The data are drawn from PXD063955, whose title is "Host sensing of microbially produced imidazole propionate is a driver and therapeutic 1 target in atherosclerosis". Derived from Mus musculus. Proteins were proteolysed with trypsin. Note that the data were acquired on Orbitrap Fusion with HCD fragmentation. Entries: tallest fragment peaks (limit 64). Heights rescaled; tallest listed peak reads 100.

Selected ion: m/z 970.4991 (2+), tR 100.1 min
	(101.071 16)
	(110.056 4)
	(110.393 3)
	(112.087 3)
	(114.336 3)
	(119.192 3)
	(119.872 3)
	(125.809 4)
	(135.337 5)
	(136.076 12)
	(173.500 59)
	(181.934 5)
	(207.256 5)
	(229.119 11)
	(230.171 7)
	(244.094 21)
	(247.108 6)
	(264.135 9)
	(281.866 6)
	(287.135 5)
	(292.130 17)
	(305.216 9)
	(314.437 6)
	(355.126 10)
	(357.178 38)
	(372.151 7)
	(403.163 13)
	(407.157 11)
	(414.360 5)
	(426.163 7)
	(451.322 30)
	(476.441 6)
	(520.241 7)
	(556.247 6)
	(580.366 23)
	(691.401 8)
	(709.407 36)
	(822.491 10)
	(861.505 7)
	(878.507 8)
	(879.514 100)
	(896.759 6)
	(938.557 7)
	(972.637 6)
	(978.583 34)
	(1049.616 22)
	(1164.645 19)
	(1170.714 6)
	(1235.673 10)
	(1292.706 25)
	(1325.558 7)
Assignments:
| m/z | ion |
|---|---|
| 879.514 | y5 |
| 357.178 | b3 |
| 709.407 | y3 |
| 978.583 | y6 |
| 451.322 | y1 |
| 1292.706 | y10 |
| 580.366 | y2 |
| 1049.616 | y7 |
| 244.094 | int DQ |
| 1164.645 | y8 |
| 292.130 | int QY |
| 101.071 | imm(Q) |
| 136.076 | imm(Y) |
| 229.119 | b2 |
| 407.157 | int DQY |
| 1235.673 | y9 |
| 822.491 | y4 |
| 305.216 | cleaved tag |
| 264.135 | int QY-CO |
| 691.401 | y3-H2O |
| 861.505 | y5-H2O |
| 372.151 | int QGAD |
| 520.241 | b4 |
Proposed sequence: IDQYQGADAVGLEEK(+304.21)
Reliability: almost certain, 99%
PTMs: a TMTpro tag on K15; Elemental formula: C78[13C]7H135N19[15N]2O30; Theoretical neutral mass: 1938.9859 Da; Precursor mass error: -1.2 ppm; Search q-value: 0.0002; Source protein: Thioredoxin-like protein 1 (Txnl1, Q8CDN6); Protein positions: 88-102; Protein's organism: Mus musculus; Observed mass: 1938.984 Da; Order not shown by the fragments: I1-D2